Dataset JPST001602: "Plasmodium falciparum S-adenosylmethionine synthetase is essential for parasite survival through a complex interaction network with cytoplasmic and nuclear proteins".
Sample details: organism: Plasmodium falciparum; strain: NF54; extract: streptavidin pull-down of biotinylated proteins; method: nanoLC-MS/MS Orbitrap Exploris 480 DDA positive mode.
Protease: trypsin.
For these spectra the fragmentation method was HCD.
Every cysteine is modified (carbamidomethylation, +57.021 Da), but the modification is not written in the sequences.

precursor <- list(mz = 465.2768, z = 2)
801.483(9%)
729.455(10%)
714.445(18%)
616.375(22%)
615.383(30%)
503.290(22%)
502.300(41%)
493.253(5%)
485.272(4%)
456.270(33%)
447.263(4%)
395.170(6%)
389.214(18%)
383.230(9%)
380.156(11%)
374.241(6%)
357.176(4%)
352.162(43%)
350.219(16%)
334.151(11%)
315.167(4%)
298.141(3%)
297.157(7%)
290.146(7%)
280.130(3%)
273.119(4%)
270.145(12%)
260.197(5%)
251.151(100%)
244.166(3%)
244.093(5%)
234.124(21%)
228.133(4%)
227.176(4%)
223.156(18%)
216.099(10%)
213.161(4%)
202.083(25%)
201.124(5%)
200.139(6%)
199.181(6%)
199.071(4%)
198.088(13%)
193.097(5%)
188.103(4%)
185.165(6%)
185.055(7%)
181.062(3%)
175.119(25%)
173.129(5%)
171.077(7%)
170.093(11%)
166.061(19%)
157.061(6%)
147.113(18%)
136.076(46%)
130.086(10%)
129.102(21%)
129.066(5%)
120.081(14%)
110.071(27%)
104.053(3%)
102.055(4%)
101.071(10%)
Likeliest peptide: QSVILVDR
Confidence: confident
Formula: C40H72N12O13
Calculated monoisotopic mass: 928.5342 Da
Precursor mass error: +5.2 ppm
Bond coverage: 7 of 7
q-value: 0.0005
Precursor neutral mass: 928.539 Da
Labelled peaks: y4 502.300 | prec-18^2 456.270 | y5 615.383 | y1 175.119 | y6 714.445 | y3 389.214 | b2-18 198.088 | a1 101.071 | b2 216.099 | y7 801.483 | y2 290.146 | b3-18 297.157 | b3 315.167 | y4-17 485.272 | a2 188.103 | b2-17 199.071 | y2-17 273.119 | b3-17 298.141